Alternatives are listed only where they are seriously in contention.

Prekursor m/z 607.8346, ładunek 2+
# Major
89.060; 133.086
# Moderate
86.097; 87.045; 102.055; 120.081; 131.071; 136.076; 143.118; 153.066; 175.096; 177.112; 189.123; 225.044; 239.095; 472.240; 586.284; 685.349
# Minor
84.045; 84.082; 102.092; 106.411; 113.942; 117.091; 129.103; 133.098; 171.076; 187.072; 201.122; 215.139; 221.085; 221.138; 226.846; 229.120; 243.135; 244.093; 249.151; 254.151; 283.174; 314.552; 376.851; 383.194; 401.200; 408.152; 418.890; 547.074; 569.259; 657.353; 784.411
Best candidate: [Carbamidomethyl]-ITEAGGVVELVA
Est. probability: 85%
Elemental formula: C53H91N13O19; Mass error: -0.6 ppm; Matched intensity: 25%; Backbone bonds with an ion: 6 of 11; Protein's organism: Verticillium dahliae; Observed mass: 1213.655 Da; Residues the ladder does not order: I1-E3, E9-L10, V11-A12
Peak annotations: imm L/I = 86.097 | b7 = 685.349 | b6 = 586.284 | a1 = 143.118 | y2 = 189.123 | imm E = 102.055 | b4 = 472.240 | imm E-H2O = 84.045 | b8 = 784.411 | a7 = 657.353 | b3-H2O = 383.194 | b2-H2O = 254.151 | b3 = 401.200

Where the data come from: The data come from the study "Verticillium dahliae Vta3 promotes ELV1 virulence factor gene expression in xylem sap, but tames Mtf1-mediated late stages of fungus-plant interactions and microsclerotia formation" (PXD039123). The sample under study is from Verticillium dahliae JR2. Mycelium grown 5 days in potato dextrose medium; protein extraction, GFP-Trap agarose pull-down, chloroform-methanol extraction, trypsin digest with RapiGest, StageTip cleanup; nanoLC-MS/MS on Q Exactive HF (HCD), MaxQuant/Perseus label-free analysis. Sample conditions: strain: JR2; material: mycelium; medium: potato dextrose medium; time: 5 days growth; extract: GFP-Trap pull-down eluate. Enzyme used for proteolysis: trypsin. What were the spectra measured on? Q Exactive HF. Multiply charged fragments may be listed at their singly charged m/z, since the data were charge-deconvoluted.